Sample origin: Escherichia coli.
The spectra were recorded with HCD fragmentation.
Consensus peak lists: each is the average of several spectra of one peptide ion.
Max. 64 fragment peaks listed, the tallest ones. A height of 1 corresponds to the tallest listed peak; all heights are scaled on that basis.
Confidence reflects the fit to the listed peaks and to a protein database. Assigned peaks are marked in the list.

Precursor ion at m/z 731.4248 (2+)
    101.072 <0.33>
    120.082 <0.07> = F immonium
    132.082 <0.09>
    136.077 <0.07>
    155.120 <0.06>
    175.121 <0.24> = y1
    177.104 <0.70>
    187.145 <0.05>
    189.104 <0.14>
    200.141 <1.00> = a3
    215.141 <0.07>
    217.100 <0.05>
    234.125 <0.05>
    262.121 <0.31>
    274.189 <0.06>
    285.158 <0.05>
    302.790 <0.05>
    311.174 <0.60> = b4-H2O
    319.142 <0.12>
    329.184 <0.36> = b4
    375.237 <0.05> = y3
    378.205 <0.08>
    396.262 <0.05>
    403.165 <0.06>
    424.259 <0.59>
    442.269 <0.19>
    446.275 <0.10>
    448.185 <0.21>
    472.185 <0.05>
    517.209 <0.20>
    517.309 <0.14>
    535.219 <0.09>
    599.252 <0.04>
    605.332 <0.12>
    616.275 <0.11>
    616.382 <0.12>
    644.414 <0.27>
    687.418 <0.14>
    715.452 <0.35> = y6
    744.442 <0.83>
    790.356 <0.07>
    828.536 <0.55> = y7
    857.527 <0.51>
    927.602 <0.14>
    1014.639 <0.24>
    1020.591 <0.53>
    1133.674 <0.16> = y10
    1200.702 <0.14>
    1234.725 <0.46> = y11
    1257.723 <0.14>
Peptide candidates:
1. GLGTTGFINLLSLR, 90%
Mods: none
Chemical formula: C66H112N18O19
Theoretical neutral mass: 1460.8351 Da
Explained intensity: 34%
Order not fixed by the main ion series: G1-G3, T5-F7, N9-L11, S12-L13